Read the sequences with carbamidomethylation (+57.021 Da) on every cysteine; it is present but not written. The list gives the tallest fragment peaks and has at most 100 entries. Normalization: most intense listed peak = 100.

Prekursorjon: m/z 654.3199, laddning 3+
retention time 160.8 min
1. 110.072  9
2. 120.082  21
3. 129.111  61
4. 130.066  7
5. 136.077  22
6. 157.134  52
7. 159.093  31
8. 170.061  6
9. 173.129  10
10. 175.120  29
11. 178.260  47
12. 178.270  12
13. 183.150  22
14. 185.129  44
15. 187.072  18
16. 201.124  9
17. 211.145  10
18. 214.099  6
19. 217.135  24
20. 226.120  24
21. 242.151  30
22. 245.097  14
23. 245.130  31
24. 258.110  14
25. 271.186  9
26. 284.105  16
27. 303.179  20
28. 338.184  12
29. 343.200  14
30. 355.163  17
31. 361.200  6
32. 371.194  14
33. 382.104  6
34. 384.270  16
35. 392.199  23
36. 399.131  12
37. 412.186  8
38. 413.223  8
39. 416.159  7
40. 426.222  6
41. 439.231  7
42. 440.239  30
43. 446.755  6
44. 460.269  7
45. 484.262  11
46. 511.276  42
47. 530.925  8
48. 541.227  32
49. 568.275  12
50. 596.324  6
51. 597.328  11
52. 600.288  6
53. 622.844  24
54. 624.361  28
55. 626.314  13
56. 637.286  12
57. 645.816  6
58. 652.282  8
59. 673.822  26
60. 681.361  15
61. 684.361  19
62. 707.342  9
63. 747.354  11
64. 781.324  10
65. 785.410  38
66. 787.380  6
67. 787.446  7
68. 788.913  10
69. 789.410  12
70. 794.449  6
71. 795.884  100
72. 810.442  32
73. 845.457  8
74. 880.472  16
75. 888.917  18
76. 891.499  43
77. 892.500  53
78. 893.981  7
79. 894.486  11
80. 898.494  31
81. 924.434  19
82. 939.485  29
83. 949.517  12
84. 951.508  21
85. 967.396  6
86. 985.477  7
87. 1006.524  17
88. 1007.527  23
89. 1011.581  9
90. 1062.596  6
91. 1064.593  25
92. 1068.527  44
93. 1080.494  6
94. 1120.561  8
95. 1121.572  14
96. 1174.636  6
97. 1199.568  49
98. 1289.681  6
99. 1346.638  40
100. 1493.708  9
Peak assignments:
y12²⁺	795.884
a2	157.134
y9	1199.568
y8	1068.527
b2	185.129
y4	511.276
y10	1346.638
y6	810.442
immonium W	159.093
y3	440.239
b3	242.151
y7	939.485
y1	175.120
y5	624.361
y10²⁺	673.822
internal PFF	392.199
immonium F	120.082
y2	303.179
y15²⁺	924.434
y14²⁺	888.917
internal AGEP	355.163
b4	371.194
internal AGE	258.110
a4	343.200
y11²⁺	747.354
internal PFFMEE	781.324
y11	1493.708
immonium H	110.072
internal PFFME	652.282
y9²⁺	600.288
Proposed peptides:
  LAGEPFFMEEWLAHQR, near certain
Mass error: +3.9 ppm
Matched intensity: 44%
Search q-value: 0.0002
Protein: Hypothetical conserved protein (RHE_PC00136, Q2K1I0)
Species: Rhizobium etli
Observed mass: 1959.938 Da
Order not shown by the fragments: none

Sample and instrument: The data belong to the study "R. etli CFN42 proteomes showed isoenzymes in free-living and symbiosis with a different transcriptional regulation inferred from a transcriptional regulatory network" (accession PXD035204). Source species: Rhizobium etli CFN 42. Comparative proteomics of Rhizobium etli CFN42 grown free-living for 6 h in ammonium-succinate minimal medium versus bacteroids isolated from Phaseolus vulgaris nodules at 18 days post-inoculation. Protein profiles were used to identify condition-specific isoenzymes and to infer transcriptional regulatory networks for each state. Sample details: strain: CFN42; material: bacteroids from root nodules; setting: symbiosis with Phaseolus vulgaris; time: 18 days post-inoculation. Digestion of the proteins employed trypsin. Mass spectrometer LTQ, fragmentation HCD.